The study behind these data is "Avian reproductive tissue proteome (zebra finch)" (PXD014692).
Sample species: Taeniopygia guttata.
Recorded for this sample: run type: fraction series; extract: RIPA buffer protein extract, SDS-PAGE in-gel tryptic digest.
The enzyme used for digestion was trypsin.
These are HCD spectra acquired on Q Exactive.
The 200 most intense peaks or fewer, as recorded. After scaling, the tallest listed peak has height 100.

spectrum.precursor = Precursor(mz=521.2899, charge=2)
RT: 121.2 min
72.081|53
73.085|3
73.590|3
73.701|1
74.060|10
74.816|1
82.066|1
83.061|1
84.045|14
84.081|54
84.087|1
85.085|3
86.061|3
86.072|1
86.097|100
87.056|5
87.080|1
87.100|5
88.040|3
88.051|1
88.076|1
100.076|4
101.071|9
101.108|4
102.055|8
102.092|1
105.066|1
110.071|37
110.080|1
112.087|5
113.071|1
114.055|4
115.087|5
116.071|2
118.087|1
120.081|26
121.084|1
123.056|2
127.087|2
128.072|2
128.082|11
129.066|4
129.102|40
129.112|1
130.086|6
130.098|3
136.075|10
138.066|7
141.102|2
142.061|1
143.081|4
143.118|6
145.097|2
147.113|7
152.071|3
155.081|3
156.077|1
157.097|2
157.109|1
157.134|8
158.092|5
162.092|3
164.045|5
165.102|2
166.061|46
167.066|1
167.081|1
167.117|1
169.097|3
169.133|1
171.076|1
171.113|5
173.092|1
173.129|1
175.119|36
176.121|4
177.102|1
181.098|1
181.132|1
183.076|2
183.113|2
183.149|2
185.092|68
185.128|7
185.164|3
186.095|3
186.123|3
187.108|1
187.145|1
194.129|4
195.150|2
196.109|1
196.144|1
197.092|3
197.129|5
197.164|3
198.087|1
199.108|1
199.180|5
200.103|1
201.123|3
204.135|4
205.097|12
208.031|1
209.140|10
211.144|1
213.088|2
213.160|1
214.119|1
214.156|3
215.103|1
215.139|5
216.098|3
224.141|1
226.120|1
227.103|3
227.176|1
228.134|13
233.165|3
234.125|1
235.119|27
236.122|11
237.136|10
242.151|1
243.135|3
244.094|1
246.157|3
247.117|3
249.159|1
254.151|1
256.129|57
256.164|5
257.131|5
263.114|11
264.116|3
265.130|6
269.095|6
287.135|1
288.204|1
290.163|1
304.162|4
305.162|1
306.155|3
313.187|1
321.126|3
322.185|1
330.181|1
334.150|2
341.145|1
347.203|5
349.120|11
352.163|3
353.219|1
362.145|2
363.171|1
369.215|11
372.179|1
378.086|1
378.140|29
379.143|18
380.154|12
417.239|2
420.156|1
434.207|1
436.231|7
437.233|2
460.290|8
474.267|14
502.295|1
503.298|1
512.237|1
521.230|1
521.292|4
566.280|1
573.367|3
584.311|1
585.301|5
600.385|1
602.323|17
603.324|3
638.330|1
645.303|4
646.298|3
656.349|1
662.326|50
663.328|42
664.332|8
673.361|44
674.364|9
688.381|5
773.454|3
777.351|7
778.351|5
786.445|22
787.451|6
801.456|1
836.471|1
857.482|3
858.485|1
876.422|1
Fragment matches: 175.12 (y1 +R), 304.16 (y2 +E), 474.27 (y4 +GL), 602.32 (y5 +Q), 673.36 (y6 +A), 786.45 (y7 +L), 857.48 (y8 +A), 114.06 (b1 +(+42.01)-A), 185.09 (b2 +A), 256.13 (b3 +A), 369.22 (b4 +L), 157.11 (y1-H2O), 158.09 (y1-NH3), 287.14 (y2-NH3), 584.31 (y5-H2O), 585.30 (y5-NH3), 167.08 (b2-H2O), 86.06 (a1), 157.10 (a2), 228.13 (a3), 256.16 (internal AAL), 313.19 (internal LAQ), 84.05 (immonium E-H2O), 86.10 (immonium L/I), 101.07 (immonium Q), 102.06 (immonium E), 112.09 (immonium R-NH3), 129.11 (immonium R), 87.10 (immonium L/I+i), 176.12 (y1+i), 186.10 (b2+i), 257.13 (b3+i), 305.16 (y2+i), 603.32 (y5+i), 674.36 (y6+i), 787.45 (y7+i), 858.49 (y8+i)
Proposed peptides: {"(+42.01)-AAALAQGLER": 0.99}
Mods: acetylation on the N-terminus
Molecular formula: C44H76N14O15
Matched intensity: 36%
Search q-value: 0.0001
Precursor neutral mass: 1040.565 Da